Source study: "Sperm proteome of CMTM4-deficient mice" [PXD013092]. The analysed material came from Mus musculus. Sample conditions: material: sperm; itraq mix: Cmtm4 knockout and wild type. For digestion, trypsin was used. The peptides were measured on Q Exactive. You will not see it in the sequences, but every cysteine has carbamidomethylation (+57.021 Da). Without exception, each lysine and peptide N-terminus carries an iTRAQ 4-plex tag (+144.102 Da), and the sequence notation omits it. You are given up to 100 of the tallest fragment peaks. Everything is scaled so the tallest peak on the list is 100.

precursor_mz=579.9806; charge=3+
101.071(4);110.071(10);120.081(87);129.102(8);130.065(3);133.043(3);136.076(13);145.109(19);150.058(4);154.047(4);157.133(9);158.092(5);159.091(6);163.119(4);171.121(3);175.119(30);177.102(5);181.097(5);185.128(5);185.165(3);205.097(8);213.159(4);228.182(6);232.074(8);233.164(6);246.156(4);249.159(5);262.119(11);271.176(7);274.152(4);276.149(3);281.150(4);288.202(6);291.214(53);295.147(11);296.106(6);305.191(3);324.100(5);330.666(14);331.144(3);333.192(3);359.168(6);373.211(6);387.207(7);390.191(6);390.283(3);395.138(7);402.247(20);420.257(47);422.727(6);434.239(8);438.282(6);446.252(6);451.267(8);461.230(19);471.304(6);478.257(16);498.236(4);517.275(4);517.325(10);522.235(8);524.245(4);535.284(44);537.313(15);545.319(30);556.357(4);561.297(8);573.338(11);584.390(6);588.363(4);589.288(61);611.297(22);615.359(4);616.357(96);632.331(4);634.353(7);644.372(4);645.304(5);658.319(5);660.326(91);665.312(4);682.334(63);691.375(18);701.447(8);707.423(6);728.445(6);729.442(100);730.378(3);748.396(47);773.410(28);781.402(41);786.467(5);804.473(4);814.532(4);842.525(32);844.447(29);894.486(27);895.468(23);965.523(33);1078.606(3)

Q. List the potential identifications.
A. {"MNAQAIALVACYLR": "confident"}

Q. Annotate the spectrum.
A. b5 at 660.326, y5 at 682.334, b4 at 589.288, y6 at 781.402, y8 at 965.523, y1 at 175.119, b7 at 844.447, b6 at 773.410, y7 at 894.486, y4 at 611.297, b3 at 461.230, intact tag at 145.109, imm Y at 136.076, y3 at 451.267, y3-NH3 at 434.239, a4 at 561.297, int ACY at 395.138, y2-NH3 at 271.176, y2 at 288.202, b2 at 390.191, y1-NH3 at 158.092, a5 at 632.331, imm Q at 101.071, y5-NH3 at 665.312, y9 at 1078.606, b1 at 276.149, imm C(cam) at 133.043, int VAC at 331.144

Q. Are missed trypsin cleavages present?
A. Zero.

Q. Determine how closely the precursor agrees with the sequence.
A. By calculation the m/z is 579.9802, which means an error of +0.7 ppm.